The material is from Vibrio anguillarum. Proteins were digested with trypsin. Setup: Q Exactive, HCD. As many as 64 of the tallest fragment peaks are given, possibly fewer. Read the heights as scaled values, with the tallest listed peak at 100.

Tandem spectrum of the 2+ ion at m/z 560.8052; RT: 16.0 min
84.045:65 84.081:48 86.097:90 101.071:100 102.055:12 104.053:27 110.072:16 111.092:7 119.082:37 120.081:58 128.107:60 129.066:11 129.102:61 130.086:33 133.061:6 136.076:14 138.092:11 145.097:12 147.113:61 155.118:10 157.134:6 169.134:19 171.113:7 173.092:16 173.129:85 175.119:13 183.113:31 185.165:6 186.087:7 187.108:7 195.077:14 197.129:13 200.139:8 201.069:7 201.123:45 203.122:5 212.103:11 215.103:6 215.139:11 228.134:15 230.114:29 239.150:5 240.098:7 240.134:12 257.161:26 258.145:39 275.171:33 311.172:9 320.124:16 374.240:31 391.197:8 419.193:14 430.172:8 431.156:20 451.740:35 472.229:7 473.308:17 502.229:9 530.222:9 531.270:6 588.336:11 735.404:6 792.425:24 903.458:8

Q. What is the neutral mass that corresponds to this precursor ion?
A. 1119.596 Da. Working: subtract the proton mass 1.00728 from the m/z, then multiply by 2.

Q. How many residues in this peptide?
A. Residues: 10.

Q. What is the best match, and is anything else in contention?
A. VTQGFDVVQK
Assignment confidence: almost certain
Next best: -

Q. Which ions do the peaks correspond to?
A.
- 84.045: immonium Q-NH3
- 84.081: immonium K-NH3
- 101.071: immonium Q
- 120.081: immonium F
- 129.102: y1-H2O
- 130.086: y1-NH3
- 147.113: y1
- 173.129: a2
- 183.113: b2-H2O
- 201.123: b2
- 257.161: y2-H2O
- 258.145: y2-NH3
- 275.171: y2
- 311.172: b3-H2O
- 320.124: GFD internal
- 374.240: y3
- 419.193: GFDV internal
- 451.740: y8-H2O++
- 473.308: y4
- 588.336: y5
- 735.404: y6
- 792.425: y7
- 903.458: y8-NH3

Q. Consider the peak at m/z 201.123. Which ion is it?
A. The peak at m/z 201.123 is b2: the first 2 residues (VT), charge 1+.

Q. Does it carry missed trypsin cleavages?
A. None.

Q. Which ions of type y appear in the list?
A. y1, y2, y3, y4, y5, y6 and y7.